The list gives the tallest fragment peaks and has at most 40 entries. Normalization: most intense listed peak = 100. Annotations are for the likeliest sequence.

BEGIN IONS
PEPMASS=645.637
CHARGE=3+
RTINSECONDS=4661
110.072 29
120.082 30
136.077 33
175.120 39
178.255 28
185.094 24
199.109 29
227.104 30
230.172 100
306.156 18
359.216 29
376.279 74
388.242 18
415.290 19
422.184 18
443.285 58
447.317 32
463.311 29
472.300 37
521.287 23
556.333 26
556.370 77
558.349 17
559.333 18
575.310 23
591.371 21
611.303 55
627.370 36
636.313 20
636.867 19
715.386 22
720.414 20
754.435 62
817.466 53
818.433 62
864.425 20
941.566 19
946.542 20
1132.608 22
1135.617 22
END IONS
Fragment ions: 175.120 -> y1; 422.184 -> y3; 359.216 -> b1; 611.303 -> b3; 306.156 -> b3++; 110.072 -> H immonium; 136.077 -> Y immonium; 230.172 -> cleaved tag
Top hit: (+229.16)-EHDVPEWYIDSC(+57.02)R (prob. 85%) / other (prob. 15%)
Mods: a TMT 6/10/11-plex tag on the N-terminus and carbamidomethylation on C12
Theoretical neutral mass: 1933.8832 Da
Share of listed intensity explained: 24%
Cleavages seen: 4 of 12
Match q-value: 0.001
Taxon: Desulfitobacterium hafniense

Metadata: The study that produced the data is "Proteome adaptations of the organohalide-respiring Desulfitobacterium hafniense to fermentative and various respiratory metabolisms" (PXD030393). This one is from Desulfitobacterium hafniense DCB-2. Experimental condition: strain: DCB-2; material: cells; extract: OFF-Gel peptide fraction; fraction: 01. Protease used: trypsin. Instrument and fragmentation method: Orbitrap Fusion Lumos, HCD.